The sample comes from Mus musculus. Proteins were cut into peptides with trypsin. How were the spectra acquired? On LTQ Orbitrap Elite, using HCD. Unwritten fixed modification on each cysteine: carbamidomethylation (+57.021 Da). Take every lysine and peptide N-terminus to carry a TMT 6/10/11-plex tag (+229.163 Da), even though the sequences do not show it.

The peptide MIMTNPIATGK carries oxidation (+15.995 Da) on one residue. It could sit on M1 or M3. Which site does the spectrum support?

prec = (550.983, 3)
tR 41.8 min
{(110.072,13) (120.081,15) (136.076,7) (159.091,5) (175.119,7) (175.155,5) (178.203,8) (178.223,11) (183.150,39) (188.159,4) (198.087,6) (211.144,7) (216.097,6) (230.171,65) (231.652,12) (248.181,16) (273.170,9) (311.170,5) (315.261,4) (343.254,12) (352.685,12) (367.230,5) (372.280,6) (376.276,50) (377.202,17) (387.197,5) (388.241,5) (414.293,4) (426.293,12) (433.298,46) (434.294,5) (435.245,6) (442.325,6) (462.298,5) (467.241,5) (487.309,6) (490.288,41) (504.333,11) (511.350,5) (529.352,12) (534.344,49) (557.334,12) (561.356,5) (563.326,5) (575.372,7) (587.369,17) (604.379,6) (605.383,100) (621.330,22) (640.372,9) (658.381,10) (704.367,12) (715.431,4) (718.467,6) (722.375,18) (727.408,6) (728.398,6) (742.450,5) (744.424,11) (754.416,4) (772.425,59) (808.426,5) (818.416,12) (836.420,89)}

The modification is located at M1, i.e. M(+15.99)IMTNPIATGK. The modification must be on M1, not on M3, to fit b1 at 377.202 and b2 at 490.288.

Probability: 0.99
Assigned peaks: 183.15 = internal-PI-CO | 198.09 = internal-TN-H2O | 211.14 = internal-PI | 216.10 = internal-TN | 230.17 = tag ion | 376.28 = y1 | 377.20 = b1 | 426.29 = b2-CH4SO | 433.30 = y2 | 462.30 = a2 | 490.29 = b2 | 534.34 = y3 | 557.33 = b3-CH4SO | 587.37 = y4-H2O | 605.38 = y4 | 621.33 = b3 | 658.38 = b4-CH4SO | 704.37 = b4-H2O | 718.47 = y5 | 722.38 = b4 | 772.43 = b5-CH4SO | 808.43 = a5 | 818.42 = b5-H2O | 836.42 = b5